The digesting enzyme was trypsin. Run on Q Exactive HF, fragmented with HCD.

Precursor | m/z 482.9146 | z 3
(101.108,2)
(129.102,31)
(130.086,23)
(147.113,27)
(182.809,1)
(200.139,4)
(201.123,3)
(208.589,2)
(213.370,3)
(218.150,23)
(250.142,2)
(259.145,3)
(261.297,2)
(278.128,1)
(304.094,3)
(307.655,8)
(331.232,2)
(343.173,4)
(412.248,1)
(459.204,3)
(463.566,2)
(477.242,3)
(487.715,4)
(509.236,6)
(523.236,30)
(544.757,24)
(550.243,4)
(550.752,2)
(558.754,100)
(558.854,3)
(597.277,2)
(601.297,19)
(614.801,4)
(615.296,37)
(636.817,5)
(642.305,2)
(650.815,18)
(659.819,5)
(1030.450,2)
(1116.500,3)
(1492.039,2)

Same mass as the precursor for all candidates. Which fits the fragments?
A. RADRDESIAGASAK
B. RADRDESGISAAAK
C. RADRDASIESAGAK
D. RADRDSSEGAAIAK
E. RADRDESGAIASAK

D (RADRDSSEGAAIAK).

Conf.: firm, 99%
What each peak is: imm. K 101.108, y1-H2O 129.102, y1-NH3 130.086, y1 147.113, y2-H2O 200.139, y2-NH3 201.123, y2 218.150, b4++ 250.142, b5++ 307.655, y3 331.232, b3 343.173, b8++ 459.204, precursor-NH3+++ 477.242, b9++ 487.715, b10++ 523.236, b11-NH3++ 550.243, b11++ 558.754, b5-NH3 597.277, y12-H2O++ 601.297, b12++ 615.296, y13-H2O++ 636.817, b13-NH3++ 642.305, b13++ 650.815, b11 1116.500